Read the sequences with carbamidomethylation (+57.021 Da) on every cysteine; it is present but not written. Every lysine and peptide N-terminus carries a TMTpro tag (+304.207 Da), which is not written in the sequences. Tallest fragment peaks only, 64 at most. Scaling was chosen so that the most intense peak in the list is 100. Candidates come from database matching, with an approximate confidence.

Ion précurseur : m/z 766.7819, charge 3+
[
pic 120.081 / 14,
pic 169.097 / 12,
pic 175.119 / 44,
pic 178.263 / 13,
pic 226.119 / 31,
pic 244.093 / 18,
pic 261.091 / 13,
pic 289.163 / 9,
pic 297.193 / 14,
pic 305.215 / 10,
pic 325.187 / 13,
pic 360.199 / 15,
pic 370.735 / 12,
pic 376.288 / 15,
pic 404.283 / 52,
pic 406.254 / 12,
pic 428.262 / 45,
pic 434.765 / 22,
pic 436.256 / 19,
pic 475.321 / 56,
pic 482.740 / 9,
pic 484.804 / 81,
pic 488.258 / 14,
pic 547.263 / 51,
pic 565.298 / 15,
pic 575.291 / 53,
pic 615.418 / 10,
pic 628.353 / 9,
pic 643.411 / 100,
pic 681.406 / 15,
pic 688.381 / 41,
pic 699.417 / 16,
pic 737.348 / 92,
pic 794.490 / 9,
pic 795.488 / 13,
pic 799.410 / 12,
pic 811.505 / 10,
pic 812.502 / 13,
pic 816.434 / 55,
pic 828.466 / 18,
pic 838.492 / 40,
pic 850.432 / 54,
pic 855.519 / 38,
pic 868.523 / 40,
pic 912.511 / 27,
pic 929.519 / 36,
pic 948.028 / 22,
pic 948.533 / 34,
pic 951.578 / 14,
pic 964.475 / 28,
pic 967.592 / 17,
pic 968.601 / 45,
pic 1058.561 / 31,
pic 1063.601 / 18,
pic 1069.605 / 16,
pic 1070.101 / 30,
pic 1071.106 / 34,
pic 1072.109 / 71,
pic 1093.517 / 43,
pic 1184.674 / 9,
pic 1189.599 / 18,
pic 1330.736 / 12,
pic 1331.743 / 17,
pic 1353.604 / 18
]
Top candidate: VAPAPAGVFTDIPISNIRR
Confidence in the match: almost certain
Also possible: none close
Modifications: only the fixed ones
Molecular formula: C98[13C]7H173N27[15N]2O28
Theoretical neutral mass: 2297.3180 Da
Matched intensity: 48%
Bonds covered: 10 of 18
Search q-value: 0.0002
From protein: Dihydrolipoyllysine-residue acetyltransferase component of pyruvate dehydrogenase complex, mitochondrial (Dlat, Q8BMF4)
Location: 407-425
Organism: Mus musculus
Peak assignments:
[
pic 120.081 / 14 "Imm-F",
pic 169.097 / 12 "int AP",
pic 175.119 / 44 "y1",
pic 178.263 / 13 "none",
pic 226.119 / 31 "int PAG",
pic 244.093 / 18 "none",
pic 261.091 / 13 "none",
pic 289.163 / 9 "none",
pic 297.193 / 14 "none",
pic 305.215 / 10 "tag ion",
pic 325.187 / 13 "int PAGV",
pic 360.199 / 15 "none",
pic 370.735 / 12 "none",
pic 376.288 / 15 "a1",
pic 404.283 / 52 "b1",
pic 406.254 / 12 "none",
pic 428.262 / 45 "y7++",
pic 434.765 / 22 "none",
pic 436.256 / 19 "none",
pic 475.321 / 56 "b2",
pic 482.740 / 9 "none",
pic 484.804 / 81 "y8++",
pic 488.258 / 14 "none",
pic 547.263 / 51 "none",
pic 565.298 / 15 "none",
pic 575.291 / 53 "none",
pic 615.418 / 10 "a4",
pic 628.353 / 9 "y5-NH3",
pic 643.411 / 100 "b4",
pic 681.406 / 15 "int PISNIR",
pic 688.381 / 41 "none",
pic 699.417 / 16 "none",
pic 737.348 / 92 "none",
pic 794.490 / 9 "none",
pic 795.488 / 13 "none",
pic 799.410 / 12 "none",
pic 811.505 / 10 "b6",
pic 812.502 / 13 "none",
pic 816.434 / 55 "none",
pic 828.466 / 18 "y15++",
pic 838.492 / 40 "y7-NH3",
pic 850.432 / 54 "none",
pic 855.519 / 38 "y7",
pic 868.523 / 40 "b7",
pic 912.511 / 27 "y17++",
pic 929.519 / 36 "none",
pic 948.028 / 22 "y18++",
pic 948.533 / 34 "y18++ iso1",
pic 951.578 / 14 "y8-NH3",
pic 964.475 / 28 "none",
pic 967.592 / 17 "b8",
pic 968.601 / 45 "y8",
pic 1058.561 / 31 "none",
pic 1063.601 / 18 "none",
pic 1069.605 / 16 "none",
pic 1070.101 / 30 "none",
pic 1071.106 / 34 "none",
pic 1072.109 / 71 "none",
pic 1093.517 / 43 "none",
pic 1184.674 / 9 "y10",
pic 1189.599 / 18 "none",
pic 1330.736 / 12 "b11",
pic 1331.743 / 17 "y11",
pic 1353.604 / 18 "none"
]

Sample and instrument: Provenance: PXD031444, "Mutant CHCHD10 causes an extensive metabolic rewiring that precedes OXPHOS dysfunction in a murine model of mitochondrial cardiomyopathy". The sample originates from Mus musculus. The sample: material: heart. Protein cleavage by trypsin. Recorded with HCD fragmentation (instrument: Orbitrap Fusion Lumos).